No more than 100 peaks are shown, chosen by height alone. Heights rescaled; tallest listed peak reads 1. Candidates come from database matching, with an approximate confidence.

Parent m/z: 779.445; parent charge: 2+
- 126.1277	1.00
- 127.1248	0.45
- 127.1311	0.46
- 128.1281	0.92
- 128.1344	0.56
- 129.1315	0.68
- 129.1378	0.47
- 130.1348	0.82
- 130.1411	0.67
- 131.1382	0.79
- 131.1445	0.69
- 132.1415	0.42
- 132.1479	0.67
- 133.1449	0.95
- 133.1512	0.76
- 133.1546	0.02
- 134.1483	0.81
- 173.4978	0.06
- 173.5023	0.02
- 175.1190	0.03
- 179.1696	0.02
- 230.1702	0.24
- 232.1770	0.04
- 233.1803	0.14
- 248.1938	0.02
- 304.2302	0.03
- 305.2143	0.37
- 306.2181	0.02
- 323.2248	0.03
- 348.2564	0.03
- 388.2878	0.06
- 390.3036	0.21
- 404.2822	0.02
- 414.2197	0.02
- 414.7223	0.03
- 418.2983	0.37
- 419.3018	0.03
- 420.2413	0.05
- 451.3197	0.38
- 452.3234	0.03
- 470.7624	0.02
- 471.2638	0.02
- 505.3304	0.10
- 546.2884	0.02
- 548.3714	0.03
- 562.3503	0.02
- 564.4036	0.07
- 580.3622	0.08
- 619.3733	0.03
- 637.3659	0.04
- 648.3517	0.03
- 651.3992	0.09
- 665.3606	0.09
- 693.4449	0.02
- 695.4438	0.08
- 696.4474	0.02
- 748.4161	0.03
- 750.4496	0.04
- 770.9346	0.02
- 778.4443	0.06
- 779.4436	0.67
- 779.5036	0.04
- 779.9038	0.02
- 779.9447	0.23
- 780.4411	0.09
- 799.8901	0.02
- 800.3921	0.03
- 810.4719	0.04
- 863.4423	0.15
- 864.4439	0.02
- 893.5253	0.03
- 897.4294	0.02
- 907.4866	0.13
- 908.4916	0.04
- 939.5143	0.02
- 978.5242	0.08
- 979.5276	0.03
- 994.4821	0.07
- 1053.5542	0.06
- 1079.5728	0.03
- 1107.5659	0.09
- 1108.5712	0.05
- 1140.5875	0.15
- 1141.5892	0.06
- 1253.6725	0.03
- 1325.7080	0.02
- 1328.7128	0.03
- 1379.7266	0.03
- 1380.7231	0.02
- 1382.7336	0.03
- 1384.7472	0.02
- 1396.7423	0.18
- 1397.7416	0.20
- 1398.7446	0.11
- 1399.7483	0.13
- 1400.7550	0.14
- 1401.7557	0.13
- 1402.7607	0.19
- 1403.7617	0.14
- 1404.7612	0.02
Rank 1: [TMTpro]-LSNEDMLK[TMTpro]
Confidence in the match: 99%
Alternative assignments: none
Modified residues: a TMTpro tag on the N-terminus and a TMTpro tag on K8
Cleavages seen: 7 of 7
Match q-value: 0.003
Source protein: Dedicator of cytokinesis 9 (Dock9, F1LSM8)
Position in protein: 554-561
Order taken from the database: none
Fragment assignments: y1 = 451.32, y2 = 564.40, y3 = 695.44, y4 = 810.47, y5 = 939.51, y6 = 1053.55, y7 = 1140.59, b1 = 418.30, b2 = 505.33, b3 = 619.37, b4 = 748.42, b5 = 863.44, b6 = 994.48, b7 = 1107.57, a1 = 390.30, a7 = 1079.57, precursor-NH3^2 = 770.93, precursor^2 = 779.44, intact tag = 305.21, tag reporter = 126.13, tag reporter = 127.12, tag reporter = 127.13, tag reporter = 128.13, tag reporter = 128.13, tag reporter = 129.13, tag reporter = 129.14, tag reporter = 130.13, tag reporter = 130.14, tag reporter = 131.14, tag reporter = 131.14, tag reporter = 132.14, tag reporter = 132.15, tag reporter = 133.14, tag reporter = 133.15, tag reporter = 133.15, tag reporter = 134.15, intact tag+i = 306.22, b1+i = 419.30, y1+i = 452.32, y3+i = 696.45, precursor^2+i = 779.94, precursor^2+2i = 780.44, b5+i = 864.44, b7+i = 1108.57, y7+i = 1141.59

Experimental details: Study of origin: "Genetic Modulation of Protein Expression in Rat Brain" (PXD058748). The sample was prepared from Rattus norvegicus. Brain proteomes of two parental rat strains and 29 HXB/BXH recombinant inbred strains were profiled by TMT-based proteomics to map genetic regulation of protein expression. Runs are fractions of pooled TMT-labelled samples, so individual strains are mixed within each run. The sample: material: whole brain. Protein cleavage by trypsin. Spectra from Orbitrap Fusion, fragmentation method HCD.